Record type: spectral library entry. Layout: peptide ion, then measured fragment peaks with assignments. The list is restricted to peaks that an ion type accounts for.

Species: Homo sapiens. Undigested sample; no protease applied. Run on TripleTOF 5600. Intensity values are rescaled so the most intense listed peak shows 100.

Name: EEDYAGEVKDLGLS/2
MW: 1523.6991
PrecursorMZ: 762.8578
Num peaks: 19
102.055 24 a1
136.077 92 imm(Y)
241.081 100 b2-H2O
259.093 37 b2
356.112 94 b3-H2O
374.120 49 b3
519.166 29 b4-H2O
590.215 43 b5-H2O
608.225 19 b5
632.358 24 y6
713.421 19 y7-H2O
731.438 31 y7
917.492 53 y9
988.531 21 y10
1118.454 19 b10-H2O
1136.456 19 b10
1249.568 19 b11
1288.552 19 b12-H2O
1306.572 29 b12
ID confidence: almost certain, 99%

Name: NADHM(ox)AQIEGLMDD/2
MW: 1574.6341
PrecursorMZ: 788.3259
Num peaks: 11
104.051 36 imm(M)
110.073 34 imm(H)
249.073 53 y2
380.108 44 y3
585.208 37 b5
656.250 32 b6
784.302 100 b7
897.385 45 b8
1026.423 36 b9
1083.449 48 b10
1196.534 35 b11
ID confidence: almost certain, 99%